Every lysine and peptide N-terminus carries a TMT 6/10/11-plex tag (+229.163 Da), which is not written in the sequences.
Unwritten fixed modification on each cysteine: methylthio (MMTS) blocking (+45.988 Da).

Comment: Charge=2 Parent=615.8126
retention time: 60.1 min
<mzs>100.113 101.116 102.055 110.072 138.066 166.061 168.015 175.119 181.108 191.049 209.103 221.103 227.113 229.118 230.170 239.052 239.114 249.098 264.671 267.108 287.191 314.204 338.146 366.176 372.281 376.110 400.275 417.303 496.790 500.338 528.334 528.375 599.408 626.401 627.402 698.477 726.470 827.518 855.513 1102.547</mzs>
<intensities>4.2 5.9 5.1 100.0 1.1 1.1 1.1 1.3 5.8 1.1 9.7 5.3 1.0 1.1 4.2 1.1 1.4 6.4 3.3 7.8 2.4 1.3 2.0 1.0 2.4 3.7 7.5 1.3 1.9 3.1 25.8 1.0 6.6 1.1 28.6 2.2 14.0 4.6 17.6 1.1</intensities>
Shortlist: {"GLQVVEHAC": 0.99}
Modifications: only the fixed ones
Explained intensity: 90%
Cleavages seen: 8 of 8
Neutral mass: 1229.611 Da
Peptide ends: one end was not made by the enzyme
Order taken from the database: none
Annotated peaks: {"102.055": "immonium E", "110.072": "immonium H", "168.015": "y1+", "181.108": "internal-HA-CO", "209.103": "internal-HA", "229.118": "internal-VE", "230.170": "cleaved tag", "239.052": "y2+", "239.114": "internal-EH-CO", "249.098": "internal-EH-H2O", "267.108": "internal-EH", "287.191": "b1+", "338.146": "internal-EHA", "366.176": "internal-VEH", "372.281": "a2+", "376.110": "y3+", "400.275": "b2+", "496.790": "b7++", "500.338": "a3+", "528.334": "b3+", "599.408": "a4+", "627.402": "b4+", "698.477": "a5+", "726.470": "b5+", "827.518": "a6+", "855.513": "b6+"}

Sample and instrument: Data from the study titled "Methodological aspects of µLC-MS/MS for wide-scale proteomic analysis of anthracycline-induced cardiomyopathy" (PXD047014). The sample was taken from Oryctolagus cuniculus. Recorded for this sample: strain: New Zealand White; material: left ventricular myocardium; tmt channels: daunorubicin-treated and saline control, 3 animals each. Digested with trypsin. The spectra come from Q Exactive, and fragmentation was by HCD.